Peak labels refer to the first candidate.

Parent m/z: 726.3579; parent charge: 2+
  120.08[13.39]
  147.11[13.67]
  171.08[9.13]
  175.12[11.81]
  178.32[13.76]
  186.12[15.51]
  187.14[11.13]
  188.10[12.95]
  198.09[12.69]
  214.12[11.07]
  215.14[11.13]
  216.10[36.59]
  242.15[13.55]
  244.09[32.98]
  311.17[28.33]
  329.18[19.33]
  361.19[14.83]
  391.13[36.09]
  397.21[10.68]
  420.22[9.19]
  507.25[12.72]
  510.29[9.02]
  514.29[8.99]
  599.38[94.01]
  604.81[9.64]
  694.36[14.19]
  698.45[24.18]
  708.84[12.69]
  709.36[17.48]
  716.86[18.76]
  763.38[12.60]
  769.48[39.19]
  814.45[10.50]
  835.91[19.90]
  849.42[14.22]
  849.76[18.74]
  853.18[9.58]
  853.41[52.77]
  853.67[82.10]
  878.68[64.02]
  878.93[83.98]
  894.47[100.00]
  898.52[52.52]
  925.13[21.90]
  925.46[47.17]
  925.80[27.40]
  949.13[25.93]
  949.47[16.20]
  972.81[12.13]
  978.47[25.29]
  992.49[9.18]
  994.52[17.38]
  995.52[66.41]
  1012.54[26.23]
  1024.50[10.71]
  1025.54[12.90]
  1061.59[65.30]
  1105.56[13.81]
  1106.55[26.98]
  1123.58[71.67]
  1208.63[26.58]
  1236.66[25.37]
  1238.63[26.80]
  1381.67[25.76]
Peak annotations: [(147.11, "y1"), (216.10, "a2"), (244.09, "b2"), (391.13, "b3"), (599.38, "y5"), (604.81, "y10 2+"), (694.36, "prec-CH4SO 2+"), (698.45, "y6"), (769.48, "y7"), (898.52, "y8"), (1061.59, "y9"), (1208.63, "y10")]
Top hit: DQM[Oxidation]YEAVPELLK
Estimated confidence: confident, 99%
Modified residues: oxidation on M3 | Formula: C64H102N14O22S | Error: -0.1 ppm | Matched intensity: 26% | Order not shown by the fragments: D1-Q2, P8-L11
Probably mixed in: NTIQTPWTLYSK/2 at m/z 726.38, with b3 329.18, y4 510.29, y7 894.47, y8 995.52, y9 1123.58, y10 1236.66

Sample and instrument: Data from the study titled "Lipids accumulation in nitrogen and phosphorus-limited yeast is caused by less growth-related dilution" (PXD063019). Species in the dataset: Yarrowia lipolytica and Rhodotorula toruloides. Sample conditions: strain: IFO0880; material: cells; method: label-free data-dependent acquisition, Orbitrap Fusion Lumos. Proteins were proteolysed with trypsin. The experiment used HCD for fragmentation.